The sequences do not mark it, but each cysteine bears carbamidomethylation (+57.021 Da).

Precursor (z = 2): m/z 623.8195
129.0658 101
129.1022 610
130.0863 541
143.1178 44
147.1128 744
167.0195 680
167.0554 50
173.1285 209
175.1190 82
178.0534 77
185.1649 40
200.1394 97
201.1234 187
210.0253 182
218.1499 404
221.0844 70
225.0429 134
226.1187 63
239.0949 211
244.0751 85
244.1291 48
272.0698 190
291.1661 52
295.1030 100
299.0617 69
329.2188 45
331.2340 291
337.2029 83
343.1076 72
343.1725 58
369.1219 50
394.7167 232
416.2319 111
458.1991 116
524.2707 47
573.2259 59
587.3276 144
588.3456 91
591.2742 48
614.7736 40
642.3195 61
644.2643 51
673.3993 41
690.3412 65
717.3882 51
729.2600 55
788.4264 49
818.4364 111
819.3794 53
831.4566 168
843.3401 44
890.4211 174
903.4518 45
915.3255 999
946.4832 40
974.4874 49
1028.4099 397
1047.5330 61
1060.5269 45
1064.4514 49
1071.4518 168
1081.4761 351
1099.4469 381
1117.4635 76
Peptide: VSGIAEVEETGR
How sure: 0.90
Molecular formula: C51H87N15O21
Share of listed intensity explained: 6%
From protein: Protein-glutamine gamma-glutamyltransferase Z (TGM7, Q96PF1)
Precursor neutral mass: 1245.624 Da
Residues whose order the peaks leave open: V1-S2, E8-G11
Peak identities:
- y(1), 175.12
- y(5), 591.27
- y(6), 690.34
- y(7), 819.38
- y(8), 890.42
- y(10), 1060.53
- b(3), 244.13
- b(3)-H2O, 226.12

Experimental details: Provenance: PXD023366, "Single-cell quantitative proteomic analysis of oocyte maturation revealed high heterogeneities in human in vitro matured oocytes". Organism(s): Homo sapiens. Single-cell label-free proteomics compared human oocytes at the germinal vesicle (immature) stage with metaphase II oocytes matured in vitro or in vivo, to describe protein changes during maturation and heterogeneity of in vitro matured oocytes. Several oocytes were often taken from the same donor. The sample: material: oocyte (single cell); time: metaphase II; treatment: in vitro maturation. Protease used: trypsin. MS instrument: Q Exactive HF | fragmentation: HCD.